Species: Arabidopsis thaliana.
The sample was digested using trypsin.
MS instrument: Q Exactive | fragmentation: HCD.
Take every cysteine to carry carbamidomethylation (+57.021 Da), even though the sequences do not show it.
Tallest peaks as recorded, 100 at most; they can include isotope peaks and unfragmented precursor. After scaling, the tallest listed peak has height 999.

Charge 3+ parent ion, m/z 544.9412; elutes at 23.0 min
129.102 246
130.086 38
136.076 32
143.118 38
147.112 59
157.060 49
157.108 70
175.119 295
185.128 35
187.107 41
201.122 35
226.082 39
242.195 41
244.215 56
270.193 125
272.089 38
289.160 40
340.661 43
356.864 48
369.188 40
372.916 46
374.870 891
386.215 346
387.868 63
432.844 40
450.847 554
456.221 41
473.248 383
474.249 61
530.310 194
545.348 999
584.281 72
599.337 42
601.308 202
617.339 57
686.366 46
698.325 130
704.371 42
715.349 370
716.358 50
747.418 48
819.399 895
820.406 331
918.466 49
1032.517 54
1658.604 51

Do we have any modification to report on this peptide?
No, none.

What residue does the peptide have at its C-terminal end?
Arginine (R).

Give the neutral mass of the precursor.
1631.802 Da, from (m/z − 1.00728) × 3.

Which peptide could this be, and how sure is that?
RLPYSSDVNQSPNR (very strong)

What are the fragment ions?
y1 = 175.119, y2 = 289.160, y3 = 386.215, y4 = 473.248, y5 = 601.308, y6 = 715.349, b2 = 270.193, b4 = 530.310, b5 = 617.339, b6 = 704.371, b7 = 819.399, b8 = 918.466, b9 = 1032.517, y1-H2O = 157.108, y3-NH3 = 369.188, y4-NH3 = 456.221, y5-NH3 = 584.281, y6-NH3 = 698.325, b5-H2O = 599.337, b6-H2O = 686.366, a2 = 242.195, imm Y = 136.076, y4 iso1 = 474.249, y6 iso1 = 716.358, b7 iso1 = 820.406

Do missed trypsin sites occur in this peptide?
1, namely after R1.

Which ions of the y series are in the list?
y1, y2, y3, y4, y5 and y6.

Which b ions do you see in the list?
b2, b4, b5, b6, b7, b8 and b9.